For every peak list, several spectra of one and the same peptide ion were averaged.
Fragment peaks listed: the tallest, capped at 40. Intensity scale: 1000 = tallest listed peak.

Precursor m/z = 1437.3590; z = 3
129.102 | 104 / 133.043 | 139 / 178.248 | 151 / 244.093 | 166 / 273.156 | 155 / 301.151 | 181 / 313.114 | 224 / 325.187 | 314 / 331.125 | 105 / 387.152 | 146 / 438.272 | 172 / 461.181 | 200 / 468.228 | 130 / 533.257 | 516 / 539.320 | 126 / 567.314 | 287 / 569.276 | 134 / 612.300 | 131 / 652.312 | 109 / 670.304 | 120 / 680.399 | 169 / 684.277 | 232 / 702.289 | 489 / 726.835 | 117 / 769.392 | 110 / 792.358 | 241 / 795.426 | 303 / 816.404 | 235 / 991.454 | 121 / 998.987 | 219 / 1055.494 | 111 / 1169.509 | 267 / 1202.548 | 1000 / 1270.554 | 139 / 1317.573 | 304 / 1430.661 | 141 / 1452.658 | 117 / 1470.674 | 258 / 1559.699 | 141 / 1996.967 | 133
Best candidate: SGGVC[Carbamidomethyl]GPSPPC[Carbamidomethyl]ITTVSVNESLLTPLNLEIDPNAQC[Carbamidomethyl]VKQEE (0.90)
PTMs: carbamidomethylation on C5, carbamidomethylation on C11 and carbamidomethylation on C35 | Formula: C181H297N49O66S3 | Monoisotopic mass: 4309.0552 Da | Cleavages seen: 14 of 39 | Residues whose order the peaks leave open: S1-V4, G6-S8, P9-I12, T14-V15, S16-T23, P24-L27, P31-N32, A33-Q34, C35-V36, K37-E40
Assignments:
| m/z | ion |
|---|---|
| 133.04 | imm(C(cam)) |
| 244.09 | internal-NE |
| 273.16 | a(4)+ |
| 301.15 | b(4)+ |
| 313.11 | internal-NES-H2O |
| 325.19 | internal-PLN |
| 331.13 | internal-NES |
| 387.15 | y(3)-H2O+ |
| 438.27 | internal-PLNL |
| 461.18 | b(5)+ |
| 468.23 | internal-PPC[Carbamidomethyl]I |
| 533.26 | y(4)+ |
| 567.31 | internal-PLNLE |
| 569.28 | internal-PPC[Carbamidomethyl]IT |
| 652.31 | internal-PSPPC[Carbamidomethyl]I |
| 670.30 | internal-PNAQC[Carbamidomethyl]V |
| 680.40 | internal-PLNLEI |
| 684.28 | b(8)-H2O+ |
| 702.29 | b(8)+ |
| 792.36 | y(6)+ |
| 991.45 | y(8)+ |
| 998.99 | y(17)++ |
| 1169.51 | b(12)+ |
| 1202.55 | y(10)+ |
| 1270.55 | b(13)+ |
| 1317.57 | y(11)+ |
| 1430.66 | y(12)+ |
| 1452.66 | b(15)-H2O+ |
| 1470.67 | b(15)+ |
| 1559.70 | y(13)+ |
| 1996.97 | y(17)+ |

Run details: The sample is from Homo sapiens. Precursor fragmentation: HCD.